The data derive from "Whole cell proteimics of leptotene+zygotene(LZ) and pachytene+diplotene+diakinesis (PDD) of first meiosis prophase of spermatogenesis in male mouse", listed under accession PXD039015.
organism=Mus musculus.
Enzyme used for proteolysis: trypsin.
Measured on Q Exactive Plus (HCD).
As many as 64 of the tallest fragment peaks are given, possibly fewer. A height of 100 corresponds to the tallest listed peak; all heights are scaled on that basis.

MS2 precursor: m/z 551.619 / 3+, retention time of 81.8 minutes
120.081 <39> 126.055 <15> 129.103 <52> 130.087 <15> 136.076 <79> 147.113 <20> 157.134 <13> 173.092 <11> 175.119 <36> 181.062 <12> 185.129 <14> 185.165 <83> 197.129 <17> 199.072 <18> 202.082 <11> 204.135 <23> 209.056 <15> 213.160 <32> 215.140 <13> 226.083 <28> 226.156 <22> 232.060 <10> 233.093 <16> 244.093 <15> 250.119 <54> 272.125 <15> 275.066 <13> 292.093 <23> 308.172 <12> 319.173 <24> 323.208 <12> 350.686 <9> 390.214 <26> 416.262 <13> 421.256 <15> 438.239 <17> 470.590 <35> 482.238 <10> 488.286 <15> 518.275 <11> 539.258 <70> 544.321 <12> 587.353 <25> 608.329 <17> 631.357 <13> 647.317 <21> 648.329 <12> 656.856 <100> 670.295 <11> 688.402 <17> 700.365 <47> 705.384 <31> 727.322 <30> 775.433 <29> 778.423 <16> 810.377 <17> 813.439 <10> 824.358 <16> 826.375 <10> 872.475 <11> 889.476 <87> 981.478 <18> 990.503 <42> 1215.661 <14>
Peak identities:
mz,ion
120.081,imm(F)
175.119,y1
226.083,b2-H2O
244.093,b2
323.208,internal-PPK
416.262,y3
438.239,y11^3
470.590,y12^3
544.321,y4
608.329,y10^2
631.357,y5
656.856,y11^2
705.384,y12^2
778.423,y6
990.503,y8
1215.661,y10
Proposed peptides:
1. ENPPPKPDFSQLQR, 99%
Backbone bonds with an ion: 9 of 13; Species: Mus musculus; Neutral mass: 1651.835 Da; Order taken from the database: E1-N2, P5-K6, P7-D8, L12-Q13
Probably co-isolated: IAVHPDYQGMGYGSR (3+, m/z 550.93): b2 185.129, y3 319.173, b4 421.256, y4 482.238, y5 539.258, y6 670.295, y7 727.322, b9 981.478